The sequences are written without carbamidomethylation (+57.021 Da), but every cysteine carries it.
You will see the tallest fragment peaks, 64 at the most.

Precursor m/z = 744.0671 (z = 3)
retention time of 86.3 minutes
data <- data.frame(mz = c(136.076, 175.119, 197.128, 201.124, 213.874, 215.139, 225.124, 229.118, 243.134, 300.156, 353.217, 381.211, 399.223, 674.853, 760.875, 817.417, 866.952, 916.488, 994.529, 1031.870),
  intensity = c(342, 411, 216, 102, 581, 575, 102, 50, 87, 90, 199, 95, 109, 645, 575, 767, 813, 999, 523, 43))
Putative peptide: Q(+0.98)IGVVVLGDFAGIDEGQTVRR
How sure: 90%
Formula: C97H160N28O32 | Precursor mass error: +1.8 ppm | Cleavages seen: 8 of 20 | Observed mass: 2229.179 Da | Order not shown by the fragments: Q1-I2, G8-D9, F10-R20
Ion assignments:
175.119  y1
201.124  TV internal
215.139  a2
225.124  b2-H2O
229.118  ID internal
243.134  b2
300.156  b3
381.211  b4-H2O
399.223  b4
674.853  y12^2+
760.875  y14^2+
817.417  y15^2+
866.952  y16^2+
916.488  y17^2+
994.529  y19^2+

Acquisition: The proteins underwent trypsin digestion. The mass spectrometer used for acquisition was Q Exactive.